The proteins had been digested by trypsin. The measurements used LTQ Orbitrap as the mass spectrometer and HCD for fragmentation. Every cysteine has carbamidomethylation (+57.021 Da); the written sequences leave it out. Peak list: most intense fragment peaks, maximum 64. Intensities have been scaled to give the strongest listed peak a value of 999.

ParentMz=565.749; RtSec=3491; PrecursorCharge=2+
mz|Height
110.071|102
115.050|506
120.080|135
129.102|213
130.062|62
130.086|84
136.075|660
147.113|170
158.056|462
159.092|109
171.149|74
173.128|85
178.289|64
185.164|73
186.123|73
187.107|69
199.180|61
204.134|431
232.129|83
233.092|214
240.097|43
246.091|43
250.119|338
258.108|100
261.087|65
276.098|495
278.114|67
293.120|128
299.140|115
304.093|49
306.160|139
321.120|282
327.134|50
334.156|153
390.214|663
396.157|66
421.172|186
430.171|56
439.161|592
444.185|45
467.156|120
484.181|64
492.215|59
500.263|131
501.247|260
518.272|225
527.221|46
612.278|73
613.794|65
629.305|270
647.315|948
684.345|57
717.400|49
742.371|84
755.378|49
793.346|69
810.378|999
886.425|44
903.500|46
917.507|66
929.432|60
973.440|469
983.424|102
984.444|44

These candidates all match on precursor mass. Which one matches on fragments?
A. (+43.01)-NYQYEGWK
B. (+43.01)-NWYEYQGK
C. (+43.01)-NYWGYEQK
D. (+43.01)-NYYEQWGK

Candidate D, (+43.01)-NYYEQWGK.

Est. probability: 90%
Peaks accounted for: y1 at 147.113 | y2 at 204.134 | y3 at 390.214 | y4 at 518.272 | y5 at 647.315 | y6 at 810.378 | y7 at 973.440 | b1 at 158.056 | b2 at 321.120 | b3 at 484.181 | y1-H2O at 129.102 | y1-NH3 at 130.086 | y2-H2O at 186.123 | y2-NH3 at 187.107 | y4-H2O at 500.263 | y4-NH3 at 501.247 | y5-H2O at 629.305 | y6-NH3 at 793.346 | b2-NH3 at 304.093 | b3-NH3 at 467.156 | a1 at 130.062 | internal EQ-H2O at 240.097 | internal EQ at 258.108 | internal YY-CO at 299.140 | internal YY at 327.134 | internal YEQ at 421.172 | internal EQW at 444.185 | imm. Y at 136.075 | imm. W at 159.092